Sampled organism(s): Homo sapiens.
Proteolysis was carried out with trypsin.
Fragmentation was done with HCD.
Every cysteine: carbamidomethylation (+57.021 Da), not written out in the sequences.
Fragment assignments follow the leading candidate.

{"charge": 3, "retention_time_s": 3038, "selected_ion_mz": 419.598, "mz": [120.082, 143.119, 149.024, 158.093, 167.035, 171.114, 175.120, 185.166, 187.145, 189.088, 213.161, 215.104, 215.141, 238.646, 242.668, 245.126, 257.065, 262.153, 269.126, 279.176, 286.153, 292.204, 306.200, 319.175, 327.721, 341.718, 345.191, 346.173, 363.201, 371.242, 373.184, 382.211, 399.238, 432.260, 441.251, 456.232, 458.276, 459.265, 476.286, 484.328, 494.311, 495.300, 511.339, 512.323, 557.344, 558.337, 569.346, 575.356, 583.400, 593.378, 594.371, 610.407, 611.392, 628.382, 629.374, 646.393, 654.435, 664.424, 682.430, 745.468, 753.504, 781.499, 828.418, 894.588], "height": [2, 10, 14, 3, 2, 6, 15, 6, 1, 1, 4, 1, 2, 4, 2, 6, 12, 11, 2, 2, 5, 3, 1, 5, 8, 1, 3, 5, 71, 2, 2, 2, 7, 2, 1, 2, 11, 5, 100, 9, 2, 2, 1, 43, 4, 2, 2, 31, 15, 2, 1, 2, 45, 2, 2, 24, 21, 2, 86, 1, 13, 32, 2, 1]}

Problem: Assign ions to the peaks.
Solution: 175.12 [y1], 262.15 [y2], 363.20 [y3], 476.29 [y4], 238.65 [y4++], 575.36 [y5], 646.39 [y6], 745.47 [y7], 286.15 [b2], 399.24 [b3], 512.32 [b4], 611.39 [b5], 306.20 [b5++], 682.43 [b6], 341.72 [b6++], 781.50 [b7], 894.59 [b8], 158.09 [y1-NH3], 245.13 [y2-NH3], 345.19 [y3-H2O], 346.17 [y3-NH3], 458.28 [y4-H2O], 557.34 [y5-H2O], 279.18 [y5-H2O++], 628.38 [y6-H2O], 269.13 [b2-NH3], 382.21 [b3-NH3], 494.31 [b4-H2O], 495.30 [b4-NH3], 593.38 [b5-H2O], 594.37 [b5-NH3], 664.42 [b6-H2O], 371.24 [a3], 484.33 [a4], 583.40 [a5], 654.44 [a6], 753.50 [a7], 143.12 [internal VA-CO], 171.11 [internal VA], 185.17 [internal LV-CO], 187.15 [internal LT-CO], 189.09 [internal TS], 213.16 [internal LV], 215.14 [internal LT]

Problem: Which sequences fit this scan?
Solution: ERLLVAVLTSR [0.99]

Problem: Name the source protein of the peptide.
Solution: Chondroitin sulfate glucuronyltransferase (CHPF2, Q9P2E5), residues 100 to 110.

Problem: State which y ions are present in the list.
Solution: y1, y2, y3, y4, y5, y6 and y7.

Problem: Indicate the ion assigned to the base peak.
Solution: The ion observed at m/z 476.286 is y4. It represents the last 4 residues (LTSR), charge 1+.